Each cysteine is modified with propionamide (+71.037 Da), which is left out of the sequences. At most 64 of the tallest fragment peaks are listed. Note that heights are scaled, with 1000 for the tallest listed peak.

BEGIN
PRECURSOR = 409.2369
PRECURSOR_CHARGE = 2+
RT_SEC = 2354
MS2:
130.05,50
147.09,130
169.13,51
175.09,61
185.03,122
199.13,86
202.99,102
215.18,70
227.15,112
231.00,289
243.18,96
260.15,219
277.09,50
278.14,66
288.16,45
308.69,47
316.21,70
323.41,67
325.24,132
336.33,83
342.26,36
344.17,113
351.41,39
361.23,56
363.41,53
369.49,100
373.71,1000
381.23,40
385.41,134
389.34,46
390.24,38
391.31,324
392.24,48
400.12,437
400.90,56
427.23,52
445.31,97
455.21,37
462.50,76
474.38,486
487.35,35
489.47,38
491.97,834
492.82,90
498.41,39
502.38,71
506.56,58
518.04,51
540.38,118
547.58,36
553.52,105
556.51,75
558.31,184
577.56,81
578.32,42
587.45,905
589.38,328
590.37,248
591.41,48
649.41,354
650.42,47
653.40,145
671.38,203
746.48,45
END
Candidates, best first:
* DDLTLIK | firm, 99%
Elemental formula: C36H64N8O13
Matched intensity: 39%
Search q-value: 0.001
Order not fixed by the main ion series: none
Marked peaks:
  147.09 y1
  260.15 y2
  474.38 y4
  587.45 y5
  231.00 b2
  344.17 b3
  445.31 b4
  558.31 b5
  671.38 b6
  243.18 y2-NH3
  427.23 b4-H2O
  540.38 b5-H2O
  653.40 b6-H2O
  202.99 a2
  316.21 a3
  400.12 parent-H2O^2+

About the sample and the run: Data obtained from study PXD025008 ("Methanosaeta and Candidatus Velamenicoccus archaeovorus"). Differential ultracentrifugation (10 000 S and 100 S), protein extraction, SDS-PAGE with 10 slices per lane, in-gel trypsin digestion, C18 ZipTip cleanup, Easy-nLC II nano-HPLC with LTQ Orbitrap Velos MS/MS. The sample: run type: fraction series; organism: Methanosaeta and Candidatus Velamenicoccus archaeovorus (enrichment culture); material: cells; medium: methanogenic medium with limonene as carbon source; extract: 10 000 S pellet (10kS cells); fraction: gel slice 04. Digestion protease: trypsin. Fragmentation: CID; instrument: LTQ Orbitrap Velos. Fragment masses are of low resolution, good to about 0.5 m/z.